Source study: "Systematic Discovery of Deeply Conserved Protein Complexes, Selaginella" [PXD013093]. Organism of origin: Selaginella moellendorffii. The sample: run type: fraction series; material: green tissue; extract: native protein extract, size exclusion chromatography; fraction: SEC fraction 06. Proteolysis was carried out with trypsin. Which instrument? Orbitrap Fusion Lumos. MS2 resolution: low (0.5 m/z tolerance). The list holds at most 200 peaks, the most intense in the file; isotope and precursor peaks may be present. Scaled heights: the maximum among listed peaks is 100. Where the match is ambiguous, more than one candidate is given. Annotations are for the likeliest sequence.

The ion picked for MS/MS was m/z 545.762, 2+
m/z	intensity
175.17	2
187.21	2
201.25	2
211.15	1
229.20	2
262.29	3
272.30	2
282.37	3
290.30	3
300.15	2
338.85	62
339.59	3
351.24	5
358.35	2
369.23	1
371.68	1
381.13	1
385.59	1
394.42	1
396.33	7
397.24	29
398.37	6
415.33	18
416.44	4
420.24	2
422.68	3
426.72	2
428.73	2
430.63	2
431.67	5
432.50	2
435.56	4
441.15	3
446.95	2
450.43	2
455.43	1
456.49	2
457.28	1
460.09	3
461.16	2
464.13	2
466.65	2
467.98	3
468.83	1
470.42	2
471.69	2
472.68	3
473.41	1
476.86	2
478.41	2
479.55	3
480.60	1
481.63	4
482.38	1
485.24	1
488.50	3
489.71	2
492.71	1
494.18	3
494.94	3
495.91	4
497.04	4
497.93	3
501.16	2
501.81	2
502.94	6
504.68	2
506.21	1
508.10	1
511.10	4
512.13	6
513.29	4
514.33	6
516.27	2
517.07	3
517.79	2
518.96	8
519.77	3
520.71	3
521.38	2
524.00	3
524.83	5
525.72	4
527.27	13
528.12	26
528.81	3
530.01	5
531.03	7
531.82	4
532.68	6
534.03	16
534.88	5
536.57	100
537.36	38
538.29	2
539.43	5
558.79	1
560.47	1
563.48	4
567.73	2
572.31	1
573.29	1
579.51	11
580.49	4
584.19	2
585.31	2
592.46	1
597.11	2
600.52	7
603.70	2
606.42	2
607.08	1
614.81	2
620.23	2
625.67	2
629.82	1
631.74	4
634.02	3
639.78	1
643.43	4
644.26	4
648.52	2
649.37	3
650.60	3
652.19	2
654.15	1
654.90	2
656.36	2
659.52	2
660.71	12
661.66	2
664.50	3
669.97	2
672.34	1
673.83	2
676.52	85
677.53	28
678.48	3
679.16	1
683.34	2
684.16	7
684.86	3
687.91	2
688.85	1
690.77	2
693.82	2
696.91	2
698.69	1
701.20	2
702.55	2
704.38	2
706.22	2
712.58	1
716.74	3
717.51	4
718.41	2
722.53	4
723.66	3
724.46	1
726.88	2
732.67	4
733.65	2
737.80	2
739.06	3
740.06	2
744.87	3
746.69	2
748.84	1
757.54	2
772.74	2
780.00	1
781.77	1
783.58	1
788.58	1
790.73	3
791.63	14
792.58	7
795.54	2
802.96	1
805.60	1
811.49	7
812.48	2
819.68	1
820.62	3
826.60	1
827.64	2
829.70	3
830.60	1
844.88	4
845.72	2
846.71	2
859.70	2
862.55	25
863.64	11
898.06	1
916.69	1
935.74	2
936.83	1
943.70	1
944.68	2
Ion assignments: 262.29 y2, 579.51 y5, 676.52 y6, 338.85 y6^2, 791.63 y7, 862.55 y8, 229.20 b2, 415.33 b4, 282.37 b3-H2O, 397.24 b4-H2O, 811.49 b8-H2O, 201.25 a2, 272.30 a3, 536.57 parent-H2O^2, 398.37 b4-H2O iso1, 416.44 b4 iso1, 580.49 y5 iso1, 677.53 y6 iso1, 792.58 y7 iso1, 812.48 b8-H2O iso1, 863.64 y8 iso1
Possible identities:
1. EVADPPGYSR [99%]
Modifications: none
Elemental formula: C47H71N13O17
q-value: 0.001
Order taken from the database: E1-V2, P6-Y8, S9-R10